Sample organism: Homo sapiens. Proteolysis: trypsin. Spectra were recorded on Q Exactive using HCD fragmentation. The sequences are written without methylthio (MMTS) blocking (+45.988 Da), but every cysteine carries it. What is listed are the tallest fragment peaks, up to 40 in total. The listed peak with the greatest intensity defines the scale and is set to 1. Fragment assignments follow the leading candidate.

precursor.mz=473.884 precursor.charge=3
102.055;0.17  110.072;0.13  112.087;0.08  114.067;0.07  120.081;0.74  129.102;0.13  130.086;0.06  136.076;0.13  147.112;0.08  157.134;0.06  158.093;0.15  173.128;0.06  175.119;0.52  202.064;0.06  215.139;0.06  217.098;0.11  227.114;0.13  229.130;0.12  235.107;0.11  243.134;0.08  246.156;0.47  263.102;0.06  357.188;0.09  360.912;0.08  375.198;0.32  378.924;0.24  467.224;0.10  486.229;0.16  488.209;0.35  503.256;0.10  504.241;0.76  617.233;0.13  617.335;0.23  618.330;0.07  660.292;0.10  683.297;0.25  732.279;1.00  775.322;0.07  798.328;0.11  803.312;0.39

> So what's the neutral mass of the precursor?
A neutral mass of 1418.630 Da follows from (m/z − 1.00728) × 3.

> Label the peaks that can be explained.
{"b(6)": 732.279, "y(4)": 504.241, "y(1)": 175.119, "y(2)": 246.156, "b(7)": 803.312, "b(4)": 488.209, "y(3)": 375.198, "imm E": 102.055, "y(4)-H2O": 486.229, "y(1)-NH3": 158.093, "b(2)-NH3": 227.114, "y(2)-NH3": 229.130, "y(3)-H2O": 357.188, "LE internal": 243.134, "imm R-NH3": 112.087, "a(7)": 775.322, "LE-CO internal": 215.139}

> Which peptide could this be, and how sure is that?
SREDEDALEQ(deam)AR
How sure: 99%

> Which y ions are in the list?
y1, y2, y3 and y4.